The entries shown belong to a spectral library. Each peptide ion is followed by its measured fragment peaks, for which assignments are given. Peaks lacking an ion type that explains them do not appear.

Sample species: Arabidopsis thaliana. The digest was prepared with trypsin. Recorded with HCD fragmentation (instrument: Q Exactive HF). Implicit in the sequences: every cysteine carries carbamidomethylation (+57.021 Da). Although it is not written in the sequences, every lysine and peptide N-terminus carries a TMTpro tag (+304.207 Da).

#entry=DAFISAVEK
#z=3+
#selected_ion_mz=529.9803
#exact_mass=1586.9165
      Mass norm. int. Annotation
   102.056      0.263      imm E
   120.081      0.577      imm F
   183.113      0.147 internal IS-H2O
   201.123      0.108 internal IS
   305.214      0.311  whole tag
   392.246      0.072         a1
   420.241      0.178         b1
   451.320      0.806         y1
   491.279      0.493         b2
   562.353      0.103     y2-H2O
   580.363      0.448         y2
   610.352      0.130         a3
   638.347      1.000         b3
   679.432      0.168         y3
   751.429      0.127         b4
   820.454      0.236     b5-H2O
   838.471      0.079         b5
Confidence: confident

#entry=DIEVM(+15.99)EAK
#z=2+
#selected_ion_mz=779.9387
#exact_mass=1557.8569
      Mass norm. int. Annotation
   305.214      0.255  whole tag
   420.240      0.851         b1
   451.319      0.555         y1
   522.357      0.325         y2
   533.325      0.290         b2
   633.388      0.140     y3-H2O
   651.399      0.233         y3
   662.363      0.539         b3
   733.438      0.210         a4
   734.440      0.443   y4-CH4SO
   747.936      1.000 parent-CH4SO^2+
   761.439      0.305         b4
Confidence: confident